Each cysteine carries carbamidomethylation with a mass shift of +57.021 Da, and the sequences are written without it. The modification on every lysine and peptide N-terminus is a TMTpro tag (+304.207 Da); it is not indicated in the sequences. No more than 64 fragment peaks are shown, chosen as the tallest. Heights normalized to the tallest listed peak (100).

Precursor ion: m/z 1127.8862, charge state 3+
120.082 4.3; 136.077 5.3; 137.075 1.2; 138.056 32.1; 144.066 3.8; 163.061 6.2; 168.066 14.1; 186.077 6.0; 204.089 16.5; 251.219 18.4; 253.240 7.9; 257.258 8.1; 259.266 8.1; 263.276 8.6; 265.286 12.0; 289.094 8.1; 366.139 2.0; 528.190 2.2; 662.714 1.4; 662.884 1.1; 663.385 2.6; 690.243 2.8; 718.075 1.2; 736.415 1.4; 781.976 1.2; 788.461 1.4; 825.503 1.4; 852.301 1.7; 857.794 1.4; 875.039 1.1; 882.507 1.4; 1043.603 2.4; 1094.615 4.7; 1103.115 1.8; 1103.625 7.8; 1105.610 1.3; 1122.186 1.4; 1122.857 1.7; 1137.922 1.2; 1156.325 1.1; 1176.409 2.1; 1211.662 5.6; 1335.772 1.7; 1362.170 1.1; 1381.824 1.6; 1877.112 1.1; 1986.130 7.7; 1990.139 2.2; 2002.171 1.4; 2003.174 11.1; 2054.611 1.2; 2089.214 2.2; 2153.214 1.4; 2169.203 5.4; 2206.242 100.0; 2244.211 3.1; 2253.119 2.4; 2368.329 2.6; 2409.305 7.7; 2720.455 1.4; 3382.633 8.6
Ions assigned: nothing assigned
Proposed peptides: unassigned
Neutral mass: 3380.637 Da

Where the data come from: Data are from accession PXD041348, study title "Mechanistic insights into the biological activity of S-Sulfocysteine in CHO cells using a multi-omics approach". The material is from Cricetulus griseus. Conditions of this sample: run type: fraction series; strain: CHO-K1 GS; material: cells; extract: tryptic peptides, high pH reversed-phase fraction; fraction: fraction 4. The digestion used trypsin. Instrument: timsTOF Pro.